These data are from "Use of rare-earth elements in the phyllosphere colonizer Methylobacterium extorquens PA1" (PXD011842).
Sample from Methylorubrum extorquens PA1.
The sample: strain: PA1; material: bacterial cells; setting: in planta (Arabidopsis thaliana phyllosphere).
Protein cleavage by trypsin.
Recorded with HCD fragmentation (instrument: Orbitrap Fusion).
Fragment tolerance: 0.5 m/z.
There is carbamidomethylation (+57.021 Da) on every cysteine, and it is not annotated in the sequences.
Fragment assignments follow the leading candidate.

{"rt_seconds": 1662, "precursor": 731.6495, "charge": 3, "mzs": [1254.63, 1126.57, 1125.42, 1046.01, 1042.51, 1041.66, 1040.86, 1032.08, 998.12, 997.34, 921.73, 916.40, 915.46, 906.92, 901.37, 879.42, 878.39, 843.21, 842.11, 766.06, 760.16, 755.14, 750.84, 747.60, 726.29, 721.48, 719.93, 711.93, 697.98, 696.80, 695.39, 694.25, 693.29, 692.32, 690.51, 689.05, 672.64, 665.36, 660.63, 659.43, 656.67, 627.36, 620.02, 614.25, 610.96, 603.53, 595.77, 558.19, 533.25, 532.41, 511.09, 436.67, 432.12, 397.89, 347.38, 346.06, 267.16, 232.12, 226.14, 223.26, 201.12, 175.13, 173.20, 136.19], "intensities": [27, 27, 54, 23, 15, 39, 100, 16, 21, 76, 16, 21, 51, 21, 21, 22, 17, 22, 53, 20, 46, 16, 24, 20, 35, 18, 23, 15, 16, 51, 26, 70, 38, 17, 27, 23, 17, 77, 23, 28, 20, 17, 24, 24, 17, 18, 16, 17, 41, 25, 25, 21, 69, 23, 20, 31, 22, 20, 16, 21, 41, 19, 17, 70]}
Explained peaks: 136.19: imm(Y), 173.20: a2, 175.13: y1, 201.12: b2, 267.16: y4(2+), 347.38: y5(2+), 432.12: y3, 533.25: y4, 665.36: y15(3+), 693.29: y5, 694.25: y16(3+), 750.84: b12(2+), 760.16: y12(2+), 842.11: y13(2+), 878.39: y7, 915.46: y14(2+), 997.34: y15(2+), 1040.86: y16(2+), 1125.42: y9, 1126.57: y9 13C
Possible identities:
1. ISYFYKHESCGQCTPCR (confidence 99%)
PTMs: only the fixed ones
Molecular formula: C93H137N27O29S3
Explained intensity: 49%
Bond coverage: 11 of 16
From protein: NADH-quinone oxidoreductase subunit F (nuoF, A0AAX3WMA2)
Protein's organism: Methylorubrum extorquens
Residues the ladder does not order: K6-E8, S9-C10, G11-Q12, P15-C16